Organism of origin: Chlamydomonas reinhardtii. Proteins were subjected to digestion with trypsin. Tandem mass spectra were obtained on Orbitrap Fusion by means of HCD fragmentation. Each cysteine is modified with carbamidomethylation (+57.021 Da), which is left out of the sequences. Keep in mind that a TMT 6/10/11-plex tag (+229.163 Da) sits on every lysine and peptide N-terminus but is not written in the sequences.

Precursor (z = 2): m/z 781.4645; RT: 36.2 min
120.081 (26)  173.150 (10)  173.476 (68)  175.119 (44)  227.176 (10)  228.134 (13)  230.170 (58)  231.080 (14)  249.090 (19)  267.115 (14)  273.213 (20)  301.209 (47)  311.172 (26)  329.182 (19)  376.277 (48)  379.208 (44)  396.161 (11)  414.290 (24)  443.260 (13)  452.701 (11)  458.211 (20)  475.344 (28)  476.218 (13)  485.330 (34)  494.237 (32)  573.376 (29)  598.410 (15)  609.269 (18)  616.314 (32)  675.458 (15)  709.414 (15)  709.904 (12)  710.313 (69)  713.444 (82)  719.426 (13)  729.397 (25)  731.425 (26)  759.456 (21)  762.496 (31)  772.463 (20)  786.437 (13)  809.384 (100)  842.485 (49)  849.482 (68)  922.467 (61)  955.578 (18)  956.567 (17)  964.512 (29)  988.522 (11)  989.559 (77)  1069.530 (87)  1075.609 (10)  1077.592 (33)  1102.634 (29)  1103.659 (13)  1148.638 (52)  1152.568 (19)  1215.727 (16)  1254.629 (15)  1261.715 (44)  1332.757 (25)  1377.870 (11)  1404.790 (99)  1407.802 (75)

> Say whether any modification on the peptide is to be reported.
No modifications to list.

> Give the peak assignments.
120.08 immonium F, 175.12 y1, 230.17 tag ion, 273.21 a1, 301.21 b1, 414.29 b2, 443.26 y4-NH3, 485.33 b3, 573.38 y5, 598.41 b4, 713.44 b5, 772.46 prec-H2O^2+, 842.49 b6-H2O, 849.48 y7, 964.51 y8, 989.56 b7, 1077.59 y9, 1102.63 b8, 1148.64 y10, 1215.73 b9, 1261.72 y11

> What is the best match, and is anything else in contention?
ALALDFEILTAR - 99%